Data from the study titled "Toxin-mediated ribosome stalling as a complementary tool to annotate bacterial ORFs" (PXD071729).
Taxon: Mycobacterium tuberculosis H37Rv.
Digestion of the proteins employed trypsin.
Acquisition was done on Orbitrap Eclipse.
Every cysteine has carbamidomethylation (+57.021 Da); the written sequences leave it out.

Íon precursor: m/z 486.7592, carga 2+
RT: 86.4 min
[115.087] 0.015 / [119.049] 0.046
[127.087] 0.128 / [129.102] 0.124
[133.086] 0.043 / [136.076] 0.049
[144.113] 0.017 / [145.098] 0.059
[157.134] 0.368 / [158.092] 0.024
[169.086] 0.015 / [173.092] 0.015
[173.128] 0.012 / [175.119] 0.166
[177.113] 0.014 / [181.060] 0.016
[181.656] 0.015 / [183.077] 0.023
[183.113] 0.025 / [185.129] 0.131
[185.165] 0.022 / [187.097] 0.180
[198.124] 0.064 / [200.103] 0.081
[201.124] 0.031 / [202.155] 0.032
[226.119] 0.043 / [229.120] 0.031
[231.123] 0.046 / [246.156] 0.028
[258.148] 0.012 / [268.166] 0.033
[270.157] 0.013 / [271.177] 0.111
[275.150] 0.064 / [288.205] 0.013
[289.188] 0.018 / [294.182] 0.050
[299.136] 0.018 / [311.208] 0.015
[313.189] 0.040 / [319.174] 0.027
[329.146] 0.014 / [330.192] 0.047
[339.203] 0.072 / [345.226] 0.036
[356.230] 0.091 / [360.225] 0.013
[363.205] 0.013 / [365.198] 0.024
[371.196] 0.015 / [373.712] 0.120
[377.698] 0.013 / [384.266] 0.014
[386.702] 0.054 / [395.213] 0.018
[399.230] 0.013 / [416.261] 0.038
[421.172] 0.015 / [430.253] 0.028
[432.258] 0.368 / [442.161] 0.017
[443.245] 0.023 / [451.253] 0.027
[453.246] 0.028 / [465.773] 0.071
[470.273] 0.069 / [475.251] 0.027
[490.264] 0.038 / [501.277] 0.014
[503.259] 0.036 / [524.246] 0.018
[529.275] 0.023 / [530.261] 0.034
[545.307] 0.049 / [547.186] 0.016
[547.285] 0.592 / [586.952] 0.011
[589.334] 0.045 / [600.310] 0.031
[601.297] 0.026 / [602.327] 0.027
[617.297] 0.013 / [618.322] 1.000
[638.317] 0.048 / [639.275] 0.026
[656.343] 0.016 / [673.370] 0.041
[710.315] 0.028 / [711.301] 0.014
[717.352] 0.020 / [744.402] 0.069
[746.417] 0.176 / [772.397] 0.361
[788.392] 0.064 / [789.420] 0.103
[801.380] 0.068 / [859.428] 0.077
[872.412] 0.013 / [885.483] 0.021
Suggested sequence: LDAQEAAVR 90%
Mass error: +0.2 ppm
Explained intensity: 9%
Backbone bonds with an ion: 7 of 8
Protein match: Possible acyltransferase (Rv3816c, O07807)
Location: 235-243
Species: Mycobacterium tuberculosis
Observed mass: 971.504 Da
Residues whose order the peaks leave open: A7-V8
Fragment annotation:
| m/z | ion |
|---|---|
| 158.092 | y1-NH3 |
| 175.119 | y1 |
| 201.124 | a2 |
| 229.120 | b2 |
| 345.226 | y3 |
| 416.261 | y4 |
| 545.307 | y5 |
| 656.343 | y6-NH3 |
| 673.370 | y6 |
| 744.402 | y7 |
| 859.428 | y8 |
Apparently also in the isolation window: TAYYDAAAK/2 at m/z 487.24, with b2 173.092, y3 289.188, y4 360.225, y5 475.251, y6 638.317, y7 801.380, y8 872.412